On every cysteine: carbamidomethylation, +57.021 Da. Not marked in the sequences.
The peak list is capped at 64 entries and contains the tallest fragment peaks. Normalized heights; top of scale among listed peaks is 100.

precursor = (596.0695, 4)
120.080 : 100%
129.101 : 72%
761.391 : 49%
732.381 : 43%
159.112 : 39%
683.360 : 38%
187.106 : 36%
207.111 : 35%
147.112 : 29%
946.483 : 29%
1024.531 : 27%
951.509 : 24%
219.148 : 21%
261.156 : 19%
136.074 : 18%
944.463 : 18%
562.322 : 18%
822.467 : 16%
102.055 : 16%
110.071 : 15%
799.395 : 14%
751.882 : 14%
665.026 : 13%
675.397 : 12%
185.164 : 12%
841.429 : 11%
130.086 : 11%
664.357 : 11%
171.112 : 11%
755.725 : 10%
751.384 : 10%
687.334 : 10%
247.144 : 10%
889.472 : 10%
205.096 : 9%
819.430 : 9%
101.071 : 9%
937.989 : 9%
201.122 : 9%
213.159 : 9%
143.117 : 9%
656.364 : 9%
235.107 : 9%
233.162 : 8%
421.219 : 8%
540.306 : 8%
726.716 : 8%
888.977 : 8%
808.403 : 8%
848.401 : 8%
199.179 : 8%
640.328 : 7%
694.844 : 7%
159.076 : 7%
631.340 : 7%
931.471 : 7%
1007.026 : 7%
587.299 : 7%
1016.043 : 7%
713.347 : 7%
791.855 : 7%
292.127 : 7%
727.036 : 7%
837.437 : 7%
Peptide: VSFGVDQIRDNAKEFISTLNK
Assignment confidence: secure
Formula: C105H169N29O34 | Calculated mass: 2380.2387 Da | Matched intensity: 67% | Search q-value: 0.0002 | Protein match: Large ribosomal subunit protein uL1 (rplA, A0AAQ0RRW4) | Position in protein: 178-198 | Taxon: Bacteroides intestinalis | Neutral mass: 2380.249 Da | Residues the ladder does not order: Q7-A12, S17-L19
Peak annotations:
F immonium	120.080
y1-18	129.101
y20^3	761.391
y19^3	732.381
a2	159.112
y18^3	683.360
b2	187.106
internal SF-28	207.111
y1	147.112
y16^2	946.483
y18^2	1024.531
y8	951.509
y2	261.156
y5	562.322
y7	822.467
E immonium	102.055
y6	675.397
y1-17	130.086
y17^3	664.357
y15^2+i	889.472
internal FG	205.096
Q immonium	101.071
y16-17^2	937.989
internal IS	201.122
internal SF	235.107
y9^2	540.306
y15^2	888.977
y16^3	631.340
internal SFG	292.127

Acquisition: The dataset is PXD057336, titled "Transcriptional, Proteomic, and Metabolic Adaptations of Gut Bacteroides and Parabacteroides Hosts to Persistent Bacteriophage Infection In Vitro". Protease used: trypsin. Instrument used: Orbitrap Exploris 480. Fragmentation used: HCD.